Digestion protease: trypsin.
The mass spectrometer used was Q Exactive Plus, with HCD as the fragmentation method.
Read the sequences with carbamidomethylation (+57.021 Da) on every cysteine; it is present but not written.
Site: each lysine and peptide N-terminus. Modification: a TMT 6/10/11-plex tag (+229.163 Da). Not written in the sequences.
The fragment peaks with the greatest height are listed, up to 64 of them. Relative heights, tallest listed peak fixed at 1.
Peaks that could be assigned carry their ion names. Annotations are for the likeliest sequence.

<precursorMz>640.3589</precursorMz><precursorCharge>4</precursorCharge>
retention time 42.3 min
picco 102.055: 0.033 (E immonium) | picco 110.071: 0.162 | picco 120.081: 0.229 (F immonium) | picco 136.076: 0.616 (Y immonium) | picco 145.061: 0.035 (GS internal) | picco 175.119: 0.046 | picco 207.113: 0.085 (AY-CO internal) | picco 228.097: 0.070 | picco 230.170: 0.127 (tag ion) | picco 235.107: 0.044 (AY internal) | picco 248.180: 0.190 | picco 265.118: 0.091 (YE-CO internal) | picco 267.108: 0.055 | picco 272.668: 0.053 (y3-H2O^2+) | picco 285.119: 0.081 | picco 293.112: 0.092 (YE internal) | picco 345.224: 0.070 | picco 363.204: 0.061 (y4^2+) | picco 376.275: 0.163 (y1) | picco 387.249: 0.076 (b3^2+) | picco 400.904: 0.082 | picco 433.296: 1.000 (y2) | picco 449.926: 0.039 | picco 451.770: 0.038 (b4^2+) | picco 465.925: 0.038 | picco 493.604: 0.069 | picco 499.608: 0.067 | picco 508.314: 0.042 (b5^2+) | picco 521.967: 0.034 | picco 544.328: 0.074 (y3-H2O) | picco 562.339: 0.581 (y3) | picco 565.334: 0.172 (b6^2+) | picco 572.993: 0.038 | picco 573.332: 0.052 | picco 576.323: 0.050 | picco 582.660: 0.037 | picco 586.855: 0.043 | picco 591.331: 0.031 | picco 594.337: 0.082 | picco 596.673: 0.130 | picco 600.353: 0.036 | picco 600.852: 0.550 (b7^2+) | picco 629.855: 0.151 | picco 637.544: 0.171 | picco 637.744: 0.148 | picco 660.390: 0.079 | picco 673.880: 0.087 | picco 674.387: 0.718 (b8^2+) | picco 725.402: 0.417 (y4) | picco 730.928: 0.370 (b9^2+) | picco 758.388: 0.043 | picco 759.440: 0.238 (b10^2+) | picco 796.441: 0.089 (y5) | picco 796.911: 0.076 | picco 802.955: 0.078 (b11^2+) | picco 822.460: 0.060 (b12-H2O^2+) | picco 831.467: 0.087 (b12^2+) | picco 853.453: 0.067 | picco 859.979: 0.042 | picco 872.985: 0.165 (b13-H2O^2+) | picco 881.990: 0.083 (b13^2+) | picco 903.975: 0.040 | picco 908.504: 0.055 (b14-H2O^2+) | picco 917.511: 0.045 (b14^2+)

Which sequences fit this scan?
- AKDEINAFLGSGTAYEGK (confidence 0.99)

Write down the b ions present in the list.
b3, b4, b5, b6, b7, b8, b9, b10, b11, b12, b13 and b14.

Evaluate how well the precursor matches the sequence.
The calculated m/z comes out at 640.3572, for an error of +2.7 ppm.

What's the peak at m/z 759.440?
The ion b10^2+ gives the peak at m/z 759.440; it corresponds to the first 10 residues (AKDEINAFLG), charge 2+.

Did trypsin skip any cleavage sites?
Uncut after K2; total 1.